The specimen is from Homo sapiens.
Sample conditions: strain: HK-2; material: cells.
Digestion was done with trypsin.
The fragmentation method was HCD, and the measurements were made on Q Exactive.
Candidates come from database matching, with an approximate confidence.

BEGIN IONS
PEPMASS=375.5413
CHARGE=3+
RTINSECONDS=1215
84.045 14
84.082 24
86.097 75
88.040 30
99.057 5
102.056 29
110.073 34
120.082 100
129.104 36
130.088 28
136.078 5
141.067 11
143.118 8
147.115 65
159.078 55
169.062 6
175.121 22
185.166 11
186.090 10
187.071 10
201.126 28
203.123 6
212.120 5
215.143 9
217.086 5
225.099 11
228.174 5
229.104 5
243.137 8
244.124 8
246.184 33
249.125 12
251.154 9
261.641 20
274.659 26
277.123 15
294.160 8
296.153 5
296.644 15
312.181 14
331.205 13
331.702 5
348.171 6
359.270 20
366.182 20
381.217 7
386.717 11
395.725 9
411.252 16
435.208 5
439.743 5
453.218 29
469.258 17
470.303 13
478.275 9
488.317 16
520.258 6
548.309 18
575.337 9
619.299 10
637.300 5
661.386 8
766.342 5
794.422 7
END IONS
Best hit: DLHSPSEIVK, 0.99
PTMs: none
Elemental formula: C49H81N13O17
Calculated mass: 1123.5873 Da
Share of listed intensity explained: 49%
Measured neutral mass: 1123.602 Da
Peptide ends: one end was not made by the enzyme
Fragment ions:
- 84.05: imm(E-H2O)
- 84.08: imm(K-NH3)
- 86.10: imm(L/I)
- 88.04: a1
- 102.06: imm(E)
- 110.07: imm(H)
- 129.10: y1-H2O
- 130.09: y1-NH3
- 147.12: y1
- 201.13: a2
- 228.17: y2-H2O
- 246.18: y2
- 348.17: b3-H2O
- 359.27: y3
- 366.18: b3
- 435.21: b4-H2O
- 439.74: y8-H2O²⁺
- 453.22: b4
- 470.30: y4-H2O
- 488.32: y4
- 619.30: b6-H2O
- 637.30: b6
- 766.34: b7